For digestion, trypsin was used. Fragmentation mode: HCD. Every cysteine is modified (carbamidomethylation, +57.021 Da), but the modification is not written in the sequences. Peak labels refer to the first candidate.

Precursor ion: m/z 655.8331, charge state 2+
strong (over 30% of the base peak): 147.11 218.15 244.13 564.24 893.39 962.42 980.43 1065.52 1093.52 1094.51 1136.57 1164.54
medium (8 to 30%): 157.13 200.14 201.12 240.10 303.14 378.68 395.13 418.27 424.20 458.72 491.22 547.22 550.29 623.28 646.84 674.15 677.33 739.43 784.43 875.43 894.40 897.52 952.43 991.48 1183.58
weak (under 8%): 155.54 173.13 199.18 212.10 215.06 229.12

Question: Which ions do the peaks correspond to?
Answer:
ion	m/z
y1	147.11
y2-H2O	200.14
y2-NH3	201.12
y2	218.15
internal DI	229.12
b2-NH3	303.14
y4	418.27
b4-NH3	547.22
b4	564.24
precursor-H2O^2	646.84
b5	677.33
b7	893.39
a8	952.43
b8-H2O	962.42
b8	980.43
y9	991.48
a9	1065.52
b9	1093.52
b10	1164.54

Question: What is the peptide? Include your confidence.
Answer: YREDISESLAK - confident

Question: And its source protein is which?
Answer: FAD-binding oxidoreductase (B9G79_04805, A0A1Z3N646, Bdellovibrio bacteriovorus), residues 323 to 333; the same sequence is also encoded elsewhere (other genes: 3).

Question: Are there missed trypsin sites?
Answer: 1; cleavage was missed after R2.